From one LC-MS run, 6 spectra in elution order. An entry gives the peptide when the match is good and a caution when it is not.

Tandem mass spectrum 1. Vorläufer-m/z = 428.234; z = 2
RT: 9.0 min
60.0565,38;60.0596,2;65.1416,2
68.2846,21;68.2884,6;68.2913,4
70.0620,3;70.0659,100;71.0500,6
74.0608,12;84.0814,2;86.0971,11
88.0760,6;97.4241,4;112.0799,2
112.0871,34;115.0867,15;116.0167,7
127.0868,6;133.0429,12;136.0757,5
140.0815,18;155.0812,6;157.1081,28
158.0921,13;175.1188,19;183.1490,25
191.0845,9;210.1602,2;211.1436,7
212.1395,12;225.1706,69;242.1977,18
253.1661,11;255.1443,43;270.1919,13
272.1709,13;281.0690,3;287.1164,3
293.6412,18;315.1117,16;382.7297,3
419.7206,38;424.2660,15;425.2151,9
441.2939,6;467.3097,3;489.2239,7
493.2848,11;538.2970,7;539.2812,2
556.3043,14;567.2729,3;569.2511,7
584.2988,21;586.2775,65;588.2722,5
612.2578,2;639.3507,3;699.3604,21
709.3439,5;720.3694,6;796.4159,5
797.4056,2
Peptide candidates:
* RLPGC[Carbamidomethyl]PR, probability 0.99
Peak labels: Imm-P = 70.0659, Imm-L/I = 86.0971, Imm-R-17 = 112.0871, internal PG-28 = 127.0868, Imm-C(cam) = 133.0429, internal PG = 155.0812, y1-18 = 157.1081, y1-17 = 158.0921, y1 = 175.1188, internal LP-28 = 183.1490, internal LP = 211.1436, a2 = 242.1977, b2-17 = 253.1661, y2-17 = 255.1443, b2 = 270.1919, y2 = 272.1709, y5^2+ = 293.6412, internal PGC[Carbamidomethyl] = 315.1117, precursor-17^2+ = 419.7206, b4 = 424.2660, y4 = 489.2239, a5 = 556.3043, b5-17 = 567.2729, y5-17 = 569.2511, b5 = 584.2988, y5 = 586.2775, y6 = 699.3604

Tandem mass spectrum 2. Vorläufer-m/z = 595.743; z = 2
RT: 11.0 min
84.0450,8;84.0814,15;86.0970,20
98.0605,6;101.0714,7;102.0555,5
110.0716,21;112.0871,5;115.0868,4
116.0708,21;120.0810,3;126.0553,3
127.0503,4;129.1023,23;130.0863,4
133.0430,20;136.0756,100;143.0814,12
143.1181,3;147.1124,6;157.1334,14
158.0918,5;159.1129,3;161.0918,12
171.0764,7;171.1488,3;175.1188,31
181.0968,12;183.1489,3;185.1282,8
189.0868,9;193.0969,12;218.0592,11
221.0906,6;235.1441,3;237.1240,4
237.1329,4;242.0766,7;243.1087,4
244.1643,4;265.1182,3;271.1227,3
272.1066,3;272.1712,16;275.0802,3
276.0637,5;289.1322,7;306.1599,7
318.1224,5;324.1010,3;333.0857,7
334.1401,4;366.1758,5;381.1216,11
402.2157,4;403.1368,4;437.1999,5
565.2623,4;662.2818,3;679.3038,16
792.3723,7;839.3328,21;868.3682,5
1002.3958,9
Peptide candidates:
* STYC[Carbamidomethyl]NQMMR, probability 0.99
Protein match: Ribonuclease pancreatic (RNASE1, P07998)
Organism: Homo sapiens
Peak labels: Imm-Q-17 = 84.0450, Imm-Q = 101.0714, Imm-R-17 = 112.0871, Imm-C(cam) = 133.0430, Imm-Y = 136.0756, y1-17 = 158.0918, a2 = 161.0918, b2-18 = 171.0764, y1 = 175.1188, b2 = 189.0868, y2-17 = 289.1322, y2 = 306.1599, b3-18 = 334.1401, internal C[Carbamidomethyl]NQ = 403.1368, y3 = 437.1999, y4 = 565.2623, y5-17 = 662.2818, y5 = 679.3038, y6 = 839.3328, y7 = 1002.3958

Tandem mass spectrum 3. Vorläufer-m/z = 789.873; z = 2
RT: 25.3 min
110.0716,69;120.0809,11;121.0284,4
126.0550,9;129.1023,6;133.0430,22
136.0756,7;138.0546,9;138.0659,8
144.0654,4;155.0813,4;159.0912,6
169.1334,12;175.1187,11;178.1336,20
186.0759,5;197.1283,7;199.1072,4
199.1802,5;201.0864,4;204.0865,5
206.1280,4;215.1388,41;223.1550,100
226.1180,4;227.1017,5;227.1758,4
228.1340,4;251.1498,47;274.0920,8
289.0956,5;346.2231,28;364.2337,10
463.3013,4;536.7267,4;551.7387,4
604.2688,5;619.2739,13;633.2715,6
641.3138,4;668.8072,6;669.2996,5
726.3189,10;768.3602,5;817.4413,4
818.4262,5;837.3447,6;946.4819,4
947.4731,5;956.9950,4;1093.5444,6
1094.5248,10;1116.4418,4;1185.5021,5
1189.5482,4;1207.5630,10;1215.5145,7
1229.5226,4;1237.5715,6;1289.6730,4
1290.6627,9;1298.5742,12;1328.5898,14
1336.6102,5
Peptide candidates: not identified

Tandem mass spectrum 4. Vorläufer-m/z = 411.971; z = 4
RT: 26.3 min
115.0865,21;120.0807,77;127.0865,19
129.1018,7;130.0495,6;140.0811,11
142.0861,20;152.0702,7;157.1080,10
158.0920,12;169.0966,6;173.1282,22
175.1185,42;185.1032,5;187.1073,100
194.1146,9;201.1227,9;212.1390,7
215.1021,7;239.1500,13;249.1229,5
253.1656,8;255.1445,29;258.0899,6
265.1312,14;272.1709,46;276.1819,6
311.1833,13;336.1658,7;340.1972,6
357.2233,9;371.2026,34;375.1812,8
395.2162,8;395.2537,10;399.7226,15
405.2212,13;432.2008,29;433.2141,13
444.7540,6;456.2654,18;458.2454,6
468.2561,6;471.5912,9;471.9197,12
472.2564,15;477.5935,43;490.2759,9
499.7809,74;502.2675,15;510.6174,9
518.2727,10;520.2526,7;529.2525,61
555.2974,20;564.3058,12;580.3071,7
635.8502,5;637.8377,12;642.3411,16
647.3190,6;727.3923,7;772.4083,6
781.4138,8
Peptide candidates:
* DVRFESIRLPGCPR, probability 0.99
Peak labels: Imm-F = 120.0807, y1-18 = 157.1080, y1-17 = 158.0920, internal SI-28 = 173.1282, y1 = 175.1185, a2 = 187.1073, internal SI = 201.1227, b2 = 215.1021, y2-17 = 255.1445, internal PGC = 258.0899, y5^2+ = 265.1312, y2 = 272.1709, internal SIR = 357.2233, b3 = 371.2026, y3 = 375.1812, y7^2+ = 399.7226, b10^3+ = 405.2212, y4 = 432.2008, y8^2+ = 456.2654, y12^3+ = 477.5935, a4 = 490.2759, y9^2+ = 499.7809, b8^2+ = 502.2675, y13^3+ = 510.6174, b4 = 518.2727, internal RFES = 520.2526, y5 = 529.2525, y10-18^2+ = 555.2974, y10^2+ = 564.3058, b11^2+ = 635.8502, y11^2+ = 637.8377, y6 = 642.3411, b5 = 647.3190, y7-17 = 781.4138

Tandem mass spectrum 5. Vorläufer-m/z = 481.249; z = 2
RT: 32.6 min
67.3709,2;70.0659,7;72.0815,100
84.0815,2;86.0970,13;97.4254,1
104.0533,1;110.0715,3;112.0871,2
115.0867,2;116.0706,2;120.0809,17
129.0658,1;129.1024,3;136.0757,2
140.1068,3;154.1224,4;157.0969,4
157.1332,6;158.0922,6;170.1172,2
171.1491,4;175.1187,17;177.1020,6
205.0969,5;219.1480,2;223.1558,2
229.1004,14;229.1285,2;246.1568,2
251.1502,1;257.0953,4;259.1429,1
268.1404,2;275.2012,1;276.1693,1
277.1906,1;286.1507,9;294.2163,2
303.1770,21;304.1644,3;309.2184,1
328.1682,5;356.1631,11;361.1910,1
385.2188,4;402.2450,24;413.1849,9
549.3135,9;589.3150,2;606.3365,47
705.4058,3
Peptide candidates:
* C[Pyro-carbamidomethyl]LVGFVGAR, probability 0.75
Peak labels: Imm-V = 72.0815, Imm-L/I = 86.0970, Imm-R-17 = 112.0871, Imm-F = 120.0809, internal GA = 129.0658, internal VG-28 = 129.1024, internal VG = 157.0969, y1-17 = 158.0922, y1 = 175.1187, internal GF-28 = 177.1020, internal GF = 205.0969, a2 = 229.1004, y2-17 = 229.1285, y2 = 246.1568, b2 = 257.0953, y3-17 = 286.1507, y3 = 303.1770, internal VGF = 304.1644, a3 = 328.1682, b3 = 356.1631, y4-17 = 385.2188, y4 = 402.2450, b4 = 413.1849, y5 = 549.3135, y6 = 606.3365, y7 = 705.4058

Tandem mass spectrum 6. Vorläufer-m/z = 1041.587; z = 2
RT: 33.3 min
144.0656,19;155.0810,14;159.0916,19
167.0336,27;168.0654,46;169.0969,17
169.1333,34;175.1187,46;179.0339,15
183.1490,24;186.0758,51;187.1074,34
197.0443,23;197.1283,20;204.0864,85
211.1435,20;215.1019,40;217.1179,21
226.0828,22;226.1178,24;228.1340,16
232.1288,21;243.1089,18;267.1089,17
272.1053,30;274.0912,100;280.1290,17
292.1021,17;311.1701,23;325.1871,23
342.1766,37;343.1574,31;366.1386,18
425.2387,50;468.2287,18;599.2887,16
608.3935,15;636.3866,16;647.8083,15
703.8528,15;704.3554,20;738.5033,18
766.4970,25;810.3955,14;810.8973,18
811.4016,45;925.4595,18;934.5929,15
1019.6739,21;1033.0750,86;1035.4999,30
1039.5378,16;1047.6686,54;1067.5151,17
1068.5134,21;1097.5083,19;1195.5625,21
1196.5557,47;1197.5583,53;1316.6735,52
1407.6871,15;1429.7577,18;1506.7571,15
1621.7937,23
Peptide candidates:
* RVLQGVLPALPQVVC[Carbamidomethyl]NYR, probability 0.85
Peak labels: y1 = 175.1187, b6-17 = 636.3866, a7 = 738.5033, b7 = 766.4970, y6 = 810.3955, b9 = 934.5929, a10 = 1019.6739, precursor-17^2+ = 1033.0750, y8 = 1035.4999, b10 = 1047.6686, y11 = 1316.6735, y12 = 1429.7577

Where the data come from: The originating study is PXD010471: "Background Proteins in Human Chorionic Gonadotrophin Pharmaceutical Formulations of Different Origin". Sample: Homo sapiens. Digestion of the proteins employed trypsin. Spectra from Q Exactive, fragmentation method HCD.